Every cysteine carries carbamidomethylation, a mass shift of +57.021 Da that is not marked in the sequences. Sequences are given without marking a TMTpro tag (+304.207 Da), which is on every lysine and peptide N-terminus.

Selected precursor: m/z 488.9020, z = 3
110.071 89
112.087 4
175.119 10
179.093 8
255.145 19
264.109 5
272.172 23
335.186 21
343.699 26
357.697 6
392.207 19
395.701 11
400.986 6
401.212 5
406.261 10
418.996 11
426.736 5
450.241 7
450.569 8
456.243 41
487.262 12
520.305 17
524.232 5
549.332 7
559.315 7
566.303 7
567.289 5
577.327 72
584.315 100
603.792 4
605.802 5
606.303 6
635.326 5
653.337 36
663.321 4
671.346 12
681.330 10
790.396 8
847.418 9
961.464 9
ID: TNGHS(ph)PSQPR (very high, 99%)
Mods: phosphorylation on S5 | Molecular formula: C51[13C]7H95N18[15N]2O22P | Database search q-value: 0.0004 | Protein match: PALM2-AKAP2 fusion protein (PALM2AKAP2, Q9Y2D5) | Position in protein: 362-371 | Protein's organism: Homo sapiens | Neutral mass: 1463.684 Da
Ion assignments: H immonium 110.071, R-NH3 immonium 112.087, y1 175.119, y2-NH3 255.145, y2 272.172, b4 2+ 357.697, b5-H3PO4 2+ 392.207, y7-H3PO4 2+ 395.701, b1 406.261, parent-H3PO4 3+ 456.243, y4 487.262, b2 520.305, b7-H2O 2+ 524.232, a3 549.332, b3-H2O 559.315, y5-H2O 566.303, y5-NH3 567.289, b3 577.327, y5 584.315, y6-H3PO4 653.337, y7-H3PO4 790.396, y8-H3PO4 847.418, y9-H3PO4 961.464

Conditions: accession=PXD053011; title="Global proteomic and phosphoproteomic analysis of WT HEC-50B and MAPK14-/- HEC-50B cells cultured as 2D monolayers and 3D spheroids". Taxonomy: Homo sapiens. Conditions of this sample: strain: HEC-50B; material: cells; time: 12 days culture; extract: phosphopeptides (Fe-NTA enrichment); mixed conditions: wild type and MAPK14 knockout, 2D monolayer and 3D spheroid; fraction: 2. The digestion used trypsin. For these measurements the instrument was Orbitrap Exploris 480 and fragmentation was done by HCD.